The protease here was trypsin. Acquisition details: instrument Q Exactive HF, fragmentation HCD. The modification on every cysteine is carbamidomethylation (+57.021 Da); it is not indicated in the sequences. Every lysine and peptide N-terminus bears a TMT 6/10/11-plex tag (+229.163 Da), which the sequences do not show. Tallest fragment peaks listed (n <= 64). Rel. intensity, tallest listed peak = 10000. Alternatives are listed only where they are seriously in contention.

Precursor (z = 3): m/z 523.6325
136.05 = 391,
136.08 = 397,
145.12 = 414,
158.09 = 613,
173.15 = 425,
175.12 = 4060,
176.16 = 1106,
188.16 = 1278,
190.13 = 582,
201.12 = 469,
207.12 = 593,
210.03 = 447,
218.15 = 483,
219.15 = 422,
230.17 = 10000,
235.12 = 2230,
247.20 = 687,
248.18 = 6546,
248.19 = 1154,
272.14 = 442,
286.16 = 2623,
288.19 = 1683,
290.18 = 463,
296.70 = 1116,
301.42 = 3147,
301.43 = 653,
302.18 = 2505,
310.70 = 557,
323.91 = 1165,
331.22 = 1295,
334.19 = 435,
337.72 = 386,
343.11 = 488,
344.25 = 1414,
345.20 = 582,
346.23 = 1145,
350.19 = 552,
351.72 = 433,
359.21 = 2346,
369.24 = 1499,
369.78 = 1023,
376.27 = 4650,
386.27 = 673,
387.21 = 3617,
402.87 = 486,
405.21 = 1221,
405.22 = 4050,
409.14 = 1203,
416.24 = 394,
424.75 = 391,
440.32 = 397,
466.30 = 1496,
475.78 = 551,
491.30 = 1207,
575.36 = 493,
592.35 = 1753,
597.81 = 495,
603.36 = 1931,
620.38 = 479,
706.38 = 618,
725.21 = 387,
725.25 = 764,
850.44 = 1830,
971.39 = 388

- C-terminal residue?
  K = lysine.

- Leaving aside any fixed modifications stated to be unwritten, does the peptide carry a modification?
  No, there is none to report.

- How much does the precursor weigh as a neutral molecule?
  (m/z − 1.00728) × 3 = 1567.876 Da.

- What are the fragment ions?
  230.17	intact tag
302.18	b3-NH3++
310.70	b3++
334.19	int PHV
351.72	b4-NH3++
376.27	y1
386.27	b1
416.24	b5-NH3++
424.75	b5++
466.30	b2-NH3
491.30	y2
592.35	y3
603.36	b3-NH3
620.38	b3
850.44	y5

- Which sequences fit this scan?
  RPHVEETDK
Chance of being right: 99%

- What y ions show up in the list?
  y1, y2, y3 and y5.

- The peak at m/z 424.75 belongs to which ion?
  The peak at m/z 424.75 is assigned to b5++, which represents the first 5 residues (RPHVE), charge 2+.